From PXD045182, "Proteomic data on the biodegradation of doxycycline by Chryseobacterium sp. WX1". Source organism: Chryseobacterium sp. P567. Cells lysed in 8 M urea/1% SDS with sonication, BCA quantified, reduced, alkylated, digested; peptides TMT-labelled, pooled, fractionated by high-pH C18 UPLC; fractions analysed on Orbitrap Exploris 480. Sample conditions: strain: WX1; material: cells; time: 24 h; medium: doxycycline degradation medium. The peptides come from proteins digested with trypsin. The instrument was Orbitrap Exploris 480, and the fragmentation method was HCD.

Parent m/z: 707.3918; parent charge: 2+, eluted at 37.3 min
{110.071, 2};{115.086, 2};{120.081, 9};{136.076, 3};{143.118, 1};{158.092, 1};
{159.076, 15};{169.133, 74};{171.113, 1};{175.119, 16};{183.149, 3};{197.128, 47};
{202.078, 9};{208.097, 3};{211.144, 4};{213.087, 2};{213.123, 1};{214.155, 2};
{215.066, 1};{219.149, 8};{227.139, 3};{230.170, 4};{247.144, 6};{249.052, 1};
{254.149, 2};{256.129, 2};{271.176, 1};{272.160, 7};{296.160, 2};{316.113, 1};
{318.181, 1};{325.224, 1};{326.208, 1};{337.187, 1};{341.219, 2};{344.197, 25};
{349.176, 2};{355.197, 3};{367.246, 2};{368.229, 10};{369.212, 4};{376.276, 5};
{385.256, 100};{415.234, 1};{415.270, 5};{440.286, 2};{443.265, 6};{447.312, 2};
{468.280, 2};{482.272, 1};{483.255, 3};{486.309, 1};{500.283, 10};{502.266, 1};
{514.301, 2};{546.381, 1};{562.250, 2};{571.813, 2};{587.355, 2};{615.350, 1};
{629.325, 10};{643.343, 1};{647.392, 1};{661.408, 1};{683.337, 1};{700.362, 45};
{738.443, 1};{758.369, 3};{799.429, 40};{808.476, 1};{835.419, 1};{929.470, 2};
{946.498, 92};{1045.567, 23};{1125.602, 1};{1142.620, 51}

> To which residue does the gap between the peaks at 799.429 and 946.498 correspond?
The step is 147.069; phenylalanine (F) has residue mass 147.068 and matches it.

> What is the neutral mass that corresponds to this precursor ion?
That works out to 1412.769 Da: (m/z − 1.00728) × 2.

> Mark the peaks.
m/z 175.119: y1 +R
m/z 385.256: y3 +PL
m/z 500.283: y4 +D
m/z 629.325: y5 +E
m/z 700.362: y6 +A
m/z 799.429: y7 +V
m/z 946.498: y8 +F
m/z 1045.567: y9 +V
m/z 1142.620: y10 +P
m/z 571.813: y10²⁺
m/z 159.076: b2 +TG
m/z 272.160: b3 +L
m/z 369.212: b4 +P
m/z 468.280: b5 +V
m/z 615.350: b6 +F
m/z 158.092: y1-NH3
m/z 271.176: y2-NH3
m/z 367.246: y3-H2O
m/z 368.229: y3-NH3
m/z 482.272: y4-H2O
m/z 483.255: y4-NH3
m/z 683.337: y6-NH3
m/z 929.470: y8-NH3
m/z 1125.602: y10-NH3
m/z 254.149: b3-H2O
m/z 341.219: a4
m/z 440.286: a5
m/z 587.355: a6
m/z 143.118: internal GL-CO
m/z 169.133: internal PV-CO
m/z 171.113: internal GL
m/z 183.149: internal LP-CO
m/z 197.128: internal PV
m/z 211.144: internal LP
m/z 213.087: internal DP
m/z 219.149: internal VF-CO
m/z 247.144: internal VF
m/z 316.113: internal AED
m/z 318.181: internal FVA
m/z 344.197: internal PVF
m/z 443.265: internal PVFV
m/z 514.301: internal PVFVA
m/z 643.343: internal PVFVAE
m/z 120.081: imm(F)

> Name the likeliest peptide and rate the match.
TGLPVFVAEDPLR
Assignment confidence: 99%

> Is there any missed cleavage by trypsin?
Zero.